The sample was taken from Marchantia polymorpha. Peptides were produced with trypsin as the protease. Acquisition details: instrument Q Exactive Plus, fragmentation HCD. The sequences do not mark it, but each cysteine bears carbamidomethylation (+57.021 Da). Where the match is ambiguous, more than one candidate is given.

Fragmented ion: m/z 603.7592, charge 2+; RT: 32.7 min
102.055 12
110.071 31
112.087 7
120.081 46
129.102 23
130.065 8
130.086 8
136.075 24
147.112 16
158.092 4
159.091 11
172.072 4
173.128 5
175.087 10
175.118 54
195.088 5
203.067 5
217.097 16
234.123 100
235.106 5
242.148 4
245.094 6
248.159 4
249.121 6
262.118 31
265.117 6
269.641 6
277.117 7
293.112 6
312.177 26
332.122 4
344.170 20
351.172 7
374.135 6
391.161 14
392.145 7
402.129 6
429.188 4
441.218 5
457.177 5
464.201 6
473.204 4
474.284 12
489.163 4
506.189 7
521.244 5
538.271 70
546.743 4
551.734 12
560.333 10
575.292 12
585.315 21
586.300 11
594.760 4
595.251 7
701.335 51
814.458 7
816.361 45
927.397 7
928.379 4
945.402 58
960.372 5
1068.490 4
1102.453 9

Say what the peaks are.
  234.12 a2
  538.27 y4
  945.40 y7
  175.12 y1
  701.34 y5
  120.08 imm F
  816.36 y6
  262.12 b2
  110.07 imm H
  312.18 y2
  136.08 imm Y
  391.16 b3
  102.06 imm E
  506.19 b4
  277.12 int(FE)
  351.17 y5 2+
  927.40 y7-H2O
  112.09 imm R-NH3
  392.15 int(FED)
  595.25 p-NH3 2+
  269.64 y4 2+
  464.20 y7-H2O 2+
  245.09 b2-NH3
  374.14 b3-NH3
  249.12 int(FE-CO)
  521.24 y4-NH3
  441.22 y3
  473.20 y7 2+
  928.38 y7-NH3
  594.76 p-H2O 2+
  158.09 y1-NH3
  546.74 y8 2+
  489.16 b4-NH3

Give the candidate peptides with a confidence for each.
NFEDYPEHR (90%)

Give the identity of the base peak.
m/z 234.123, ion a2, the first 2 residues (NF), charge 1+, minus CO.

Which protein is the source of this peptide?
Importin N-terminal domain-containing protein (AXG93_613s1000, A0A176VM12), residues 845 to 853 (other genes whose proteins hold it: 1).

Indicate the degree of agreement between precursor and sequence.
-5.2 ppm, based on a calculated m/z of 603.7624.